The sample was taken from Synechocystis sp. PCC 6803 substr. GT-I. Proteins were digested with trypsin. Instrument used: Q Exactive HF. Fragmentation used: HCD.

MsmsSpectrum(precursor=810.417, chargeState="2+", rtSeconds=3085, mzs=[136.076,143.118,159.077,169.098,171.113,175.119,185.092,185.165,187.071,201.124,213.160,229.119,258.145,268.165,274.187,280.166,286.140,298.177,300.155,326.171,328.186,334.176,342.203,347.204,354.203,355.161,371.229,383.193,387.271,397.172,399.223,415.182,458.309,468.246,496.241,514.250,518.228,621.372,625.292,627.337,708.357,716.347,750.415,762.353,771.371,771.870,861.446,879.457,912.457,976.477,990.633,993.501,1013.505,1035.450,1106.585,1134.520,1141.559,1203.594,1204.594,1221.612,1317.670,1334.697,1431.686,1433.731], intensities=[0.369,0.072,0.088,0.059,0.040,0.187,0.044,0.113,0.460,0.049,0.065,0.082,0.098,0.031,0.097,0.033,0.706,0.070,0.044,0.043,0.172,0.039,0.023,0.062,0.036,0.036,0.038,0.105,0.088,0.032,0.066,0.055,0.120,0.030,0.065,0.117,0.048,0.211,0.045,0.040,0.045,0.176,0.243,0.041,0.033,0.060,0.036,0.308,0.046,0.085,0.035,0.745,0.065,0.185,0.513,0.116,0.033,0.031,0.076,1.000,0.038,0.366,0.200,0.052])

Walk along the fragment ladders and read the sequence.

Given a precursor m/z of 810.417 and a charge of 2+, the neutral mass equals 1618.819 Da.

y fragments, read from the C-terminus, starting with one water and one proton (19.018):
y1 175.119: +156.101 = R
y2 274.187: +99.068 = V
y3 387.271: +113.084 = L/I
y4 458.309: +71.038 = A
y5 621.372: +163.063 = Y
y6 750.415: +129.043 = E
y7 879.457: +129.042 = E
y8 993.501: +114.044 = N
y9 1106.585: +113.084 = L/I
y10 1221.612: +115.027 = D
y11 1334.697: +113.085 = L/I
MH+ - last y ion: 285.13 = a gap that could be E + R, or V + W

The b series goes from the N-terminus, and its starting value is a proton (1.007):
b? 187.071: +186.064 = a gap that could be W, or A + D, or E + G
b? 286.140: +99.069 = V
b? 399.223: +113.083 = L/I
b? 514.250: +115.027 = D
b? 627.337: +113.087 = L/I

From these steps alone: <gap 186.064>VLDLNEEYALVR. L = Leu or Ile.

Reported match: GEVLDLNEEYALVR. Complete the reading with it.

GE accounts for the 186.064 gap (calc. 186.064).
The peptide's calculated mass is 1618.820 Da.

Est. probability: 0.99
Marked peaks: 136.076 = immonium Y | 159.077 = a2 | 175.119 = y1 | 185.165 = int(VL-CO) | 187.071 = b2 | 201.124 = int(EV-CO) | 213.160 = int(VL) | 229.119 = int(EV) | 258.145 = a3 | 274.187 = y2 | 286.140 = b3 | 328.186 = int(VLD) | 342.203 = int(EVL) | 371.229 = a4 | 387.271 = y3 | 399.223 = b4 | 458.309 = y4 | 496.241 = b5-H2O | 514.250 = b5 | 621.372 = y5 | 627.337 = b6 | 750.415 = y6 | 861.446 = y7-H2O | 879.457 = y7 | 976.477 = y8-NH3 | 993.501 = y8 | 1106.585 = y9 | 1203.594 = y10-H2O | 1204.594 = y10-NH3 | 1221.612 = y10 | 1317.670 = y11-NH3 | 1334.697 = y11